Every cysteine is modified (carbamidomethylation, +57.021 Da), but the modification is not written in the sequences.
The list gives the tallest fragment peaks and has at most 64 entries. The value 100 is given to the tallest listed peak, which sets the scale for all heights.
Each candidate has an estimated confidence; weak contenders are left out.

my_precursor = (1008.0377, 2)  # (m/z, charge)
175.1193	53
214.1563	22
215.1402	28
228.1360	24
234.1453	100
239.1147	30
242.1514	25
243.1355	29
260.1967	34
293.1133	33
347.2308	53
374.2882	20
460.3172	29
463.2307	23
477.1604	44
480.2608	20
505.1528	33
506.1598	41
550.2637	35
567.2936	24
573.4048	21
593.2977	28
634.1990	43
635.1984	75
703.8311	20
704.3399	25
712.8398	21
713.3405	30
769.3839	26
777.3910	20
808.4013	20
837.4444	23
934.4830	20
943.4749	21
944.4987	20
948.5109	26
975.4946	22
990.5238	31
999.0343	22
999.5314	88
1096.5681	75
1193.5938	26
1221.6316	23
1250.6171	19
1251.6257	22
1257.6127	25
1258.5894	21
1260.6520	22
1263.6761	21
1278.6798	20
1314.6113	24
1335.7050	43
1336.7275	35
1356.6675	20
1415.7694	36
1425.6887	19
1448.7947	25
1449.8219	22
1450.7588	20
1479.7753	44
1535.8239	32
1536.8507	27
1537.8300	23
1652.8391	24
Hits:
1) QITHSLGGGTGSGMGTLLISK | 0.95
2) QLTHSLGGGTGSGMGTLLLSK | 0.05
The sequence fits with Ile and with Leu.
Share of listed intensity explained: 38%
Termini: one end was not made by the enzyme
Residues the ladder does not order: Q1-I2, T3-H4, G8-T16, S20-K21
Assigned peaks (first sequence):
y2	234.1453
y3	347.2308
y4	460.3172
y5	573.4048
y14	1278.6798
y15	1335.7050
y16	1448.7947
y17	1535.8239
b2	242.1514
b4	480.2608
b5	567.2936
y14-H2O	1260.6520
b4-NH3	463.2307
b5-NH3	550.2637
b8-NH3	777.3910
b10-H2O	934.4830
b16-H2O++	712.8398
b16-NH3++	713.3405
b17-H2O++	769.3839
a2	214.1563
prec-H2O++	999.0343
prec-NH3++	999.5314
internal-LGG	228.1360

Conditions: Protease: trypsin. Spectra from Q Exactive.